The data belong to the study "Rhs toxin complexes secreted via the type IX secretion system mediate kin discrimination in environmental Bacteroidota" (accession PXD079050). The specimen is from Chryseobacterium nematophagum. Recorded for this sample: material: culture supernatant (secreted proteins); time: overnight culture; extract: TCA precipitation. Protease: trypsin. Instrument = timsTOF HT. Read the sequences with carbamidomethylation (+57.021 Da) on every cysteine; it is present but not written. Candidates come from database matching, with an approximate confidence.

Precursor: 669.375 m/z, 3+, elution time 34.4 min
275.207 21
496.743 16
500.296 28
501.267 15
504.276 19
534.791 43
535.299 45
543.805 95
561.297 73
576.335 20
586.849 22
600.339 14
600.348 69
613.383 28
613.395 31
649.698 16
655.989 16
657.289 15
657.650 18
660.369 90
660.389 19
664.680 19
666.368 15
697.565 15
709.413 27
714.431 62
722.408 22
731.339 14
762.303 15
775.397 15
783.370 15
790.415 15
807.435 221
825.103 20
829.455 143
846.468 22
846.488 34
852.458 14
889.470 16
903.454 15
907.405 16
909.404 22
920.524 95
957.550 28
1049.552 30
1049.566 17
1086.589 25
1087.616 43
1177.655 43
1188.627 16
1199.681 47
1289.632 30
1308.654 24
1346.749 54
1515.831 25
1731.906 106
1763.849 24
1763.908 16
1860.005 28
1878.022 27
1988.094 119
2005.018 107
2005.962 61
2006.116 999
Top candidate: RPVFLTDKEIFVGNDKK (prob. 0.99)
Modified residues: none; Chemical formula: C92H148N24O26; Calculated mass: 2005.0997 Da; Intensity explained: 67%; Cleavages seen: 12 of 16; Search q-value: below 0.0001; Precursor neutral mass: 2005.103 Da; Order not fixed by the main ion series: R1-F4, N14-D15
Peak identities: y2 = 275.207, b4 = 500.296, y4 = 504.276, b9-H2O++ = 534.791, b9++ = 543.805, y5 = 561.297, b10++ = 600.339, b5 = 613.383, y6 = 660.369, b6 = 714.431, y7-NH3 = 790.415, y7 = 807.435, b7 = 829.455, y8 = 920.524, b8 = 957.550, y9 = 1049.566, b9 = 1086.589, y10 = 1177.655, b10 = 1199.681, b11 = 1346.749, b15 = 1731.906, b16 = 1860.005, p = 2006.116